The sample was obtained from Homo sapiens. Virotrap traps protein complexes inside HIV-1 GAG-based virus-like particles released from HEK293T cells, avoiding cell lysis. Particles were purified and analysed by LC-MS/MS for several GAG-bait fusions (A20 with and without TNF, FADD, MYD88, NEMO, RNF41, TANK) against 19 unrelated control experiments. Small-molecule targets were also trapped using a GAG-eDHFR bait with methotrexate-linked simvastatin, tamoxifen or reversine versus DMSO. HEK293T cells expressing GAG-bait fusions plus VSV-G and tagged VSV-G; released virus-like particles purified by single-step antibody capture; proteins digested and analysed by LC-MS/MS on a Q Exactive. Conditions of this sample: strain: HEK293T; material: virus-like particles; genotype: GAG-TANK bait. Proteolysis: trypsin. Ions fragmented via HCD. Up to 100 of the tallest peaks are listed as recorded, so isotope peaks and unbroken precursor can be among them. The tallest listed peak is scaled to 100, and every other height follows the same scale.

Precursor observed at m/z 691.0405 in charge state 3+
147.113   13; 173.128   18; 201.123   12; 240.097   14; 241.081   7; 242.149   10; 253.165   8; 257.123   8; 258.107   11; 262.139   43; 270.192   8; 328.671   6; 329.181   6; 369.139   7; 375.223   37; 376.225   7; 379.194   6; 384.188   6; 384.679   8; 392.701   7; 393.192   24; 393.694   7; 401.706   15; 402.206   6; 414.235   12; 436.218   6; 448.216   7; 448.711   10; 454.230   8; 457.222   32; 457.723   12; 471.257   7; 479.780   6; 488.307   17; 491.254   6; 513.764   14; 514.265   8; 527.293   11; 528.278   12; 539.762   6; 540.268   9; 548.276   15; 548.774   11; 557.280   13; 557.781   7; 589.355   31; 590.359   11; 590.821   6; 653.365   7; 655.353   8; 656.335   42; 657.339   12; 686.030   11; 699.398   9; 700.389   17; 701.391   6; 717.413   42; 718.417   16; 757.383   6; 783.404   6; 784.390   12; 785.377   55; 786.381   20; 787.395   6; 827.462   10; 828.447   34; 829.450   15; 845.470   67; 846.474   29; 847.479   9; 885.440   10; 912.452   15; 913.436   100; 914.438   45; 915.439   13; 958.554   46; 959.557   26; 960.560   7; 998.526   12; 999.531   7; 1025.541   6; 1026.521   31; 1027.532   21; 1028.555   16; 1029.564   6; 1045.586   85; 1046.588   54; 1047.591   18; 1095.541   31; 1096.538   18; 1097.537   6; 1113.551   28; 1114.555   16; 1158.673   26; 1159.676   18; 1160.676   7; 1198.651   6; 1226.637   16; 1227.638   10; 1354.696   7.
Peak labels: {"147.11": "y1", "173.13": "int(LS-CO)", "201.12": "int(LS)", "240.10": "int(EQ-H2O)", "242.15": "int(QL)", "253.17": "b2-NH3", "257.12": "int(QQ)", "258.11": "int(EQ)", "262.14": "y2", "270.19": "b2", "328.67": "b5^2", "329.18": "int(QLS)", "375.22": "y3", "376.23": "y3 13C", "384.19": "b6-H2O^2", "384.68": "b6-NH3^2", "393.19": "b6^2", "393.69": "b6^2 13C", "414.24": "y7-H2O^2", "448.22": "b7-H2O^2", "448.71": "b7-NH3^2", "457.22": "b7^2", "457.72": "b7^2 13C", "471.26": "int(LQQT)", "479.78": "y8^2", "488.31": "y4", "513.76": "b8^2", "514.27": "b8^2 13C", "527.29": "b4", "548.28": "b9-H2O^2", "548.77": "b9-H2O^2 13C", "557.28": "b9^2", "557.78": "b9^2 13C", "589.36": "y5", "590.36": "y5 13C", "656.34": "b5", "657.34": "b5 13C", "699.40": "y6-H2O", "700.39": "y6-NH3", "701.39": "y6-NH3 13C", "717.41": "y6", "718.42": "y6 13C", "757.38": "a6", "783.40": "b13-H2O^2", "785.38": "b6", "786.38": "b6 13C", "827.46": "y7-H2O", "828.45": "y7-NH3", "829.45": "y7-NH3 13C", "845.47": "y7", "846.47": "y7 13C", "847.48": "y7 13C2", "885.44": "a7", "913.44": "b7", "914.44": "b7 13C", "915.44": "b7 13C2", "958.55": "y8", "959.56": "y8 13C", "960.56": "y8 13C2", "998.53": "a8", "999.53": "a8 13C", "1026.52": "b8", "1027.53": "b8 13C", "1028.56": "y9-NH3", "1029.56": "y9-NH3 13C", "1045.59": "y9", "1046.59": "y9 13C", "1047.59": "y9 13C2", "1095.54": "b9-H2O", "1096.54": "b9-H2O 13C", "1097.54": "b9-H2O 13C2", "1113.55": "b9", "1114.56": "b9 13C", "1158.67": "y10", "1159.68": "y10 13C", "1160.68": "y10 13C2", "1226.64": "b10", "1227.64": "b10 13C", "1354.70": "b11"}
Call: IREQQ[+0.9840]EQLSLQQTIIDK
How sure: about even
Other contenders: IREQ[+0.9840]QEQLSLQQTIIDK (about even)
Protein match: TRAF family member-associated NF-kappa-B activator (TANK, Q92844)
Protein positions: 41-57
Taxon: Homo sapiens
Measured neutral mass: 2070.100 Da